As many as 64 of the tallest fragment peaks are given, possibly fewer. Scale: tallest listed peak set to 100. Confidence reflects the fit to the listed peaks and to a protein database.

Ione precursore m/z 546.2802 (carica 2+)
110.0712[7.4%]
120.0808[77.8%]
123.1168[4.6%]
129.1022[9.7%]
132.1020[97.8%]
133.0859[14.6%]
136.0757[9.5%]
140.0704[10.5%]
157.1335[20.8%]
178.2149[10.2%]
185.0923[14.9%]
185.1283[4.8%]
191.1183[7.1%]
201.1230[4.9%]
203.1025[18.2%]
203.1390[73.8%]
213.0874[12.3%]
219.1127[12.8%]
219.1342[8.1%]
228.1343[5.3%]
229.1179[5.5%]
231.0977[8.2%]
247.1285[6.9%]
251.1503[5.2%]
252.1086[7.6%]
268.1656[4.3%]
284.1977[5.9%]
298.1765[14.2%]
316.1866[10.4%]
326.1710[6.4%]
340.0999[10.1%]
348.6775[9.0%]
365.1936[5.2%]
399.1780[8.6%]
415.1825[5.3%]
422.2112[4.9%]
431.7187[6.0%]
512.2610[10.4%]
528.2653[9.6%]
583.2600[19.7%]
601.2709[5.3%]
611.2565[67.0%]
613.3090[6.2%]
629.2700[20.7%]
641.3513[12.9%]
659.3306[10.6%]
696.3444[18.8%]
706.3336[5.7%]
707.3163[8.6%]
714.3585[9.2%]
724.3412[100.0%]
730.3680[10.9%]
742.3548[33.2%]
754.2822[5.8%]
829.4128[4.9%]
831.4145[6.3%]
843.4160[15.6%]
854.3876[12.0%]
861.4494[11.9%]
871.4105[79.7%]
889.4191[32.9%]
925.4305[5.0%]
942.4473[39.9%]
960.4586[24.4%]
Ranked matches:
1. ETFNHLFAI | firm
Modifications: none
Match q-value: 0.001
Species: Homo sapiens
Fragment ions: {"724.3412": "b6-H2O", "132.1020": "y1", "871.4105": "b7-H2O", "120.0808": "F immonium", "203.1390": "y2", "611.2565": "b5-H2O", "942.4473": "b8-H2O", "742.3548": "b6", "889.4191": "b7", "960.4586": "b8", "629.2700": "b5", "203.1025": "a2", "219.1127": "int FA", "213.0874": "b2-H2O", "512.2610": "int FNHL", "714.3585": "a6", "399.1780": "int FNH", "231.0977": "b2", "252.1086": "int NH", "110.0712": "H immonium", "191.1183": "int FA-CO", "601.2709": "a5", "365.1936": "int NHL", "251.1503": "int HL", "185.1283": "y2-H2O"}

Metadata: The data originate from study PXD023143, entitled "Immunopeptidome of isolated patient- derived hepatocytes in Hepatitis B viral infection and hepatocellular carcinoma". The sample was sourced from Homo sapiens. Conditions of this sample: extract: HLA-I bound peptides (immunoprecipitation). Digestion protocol: none (no protease). The instrument was Orbitrap Fusion Lumos, and the fragmentation method was HCD.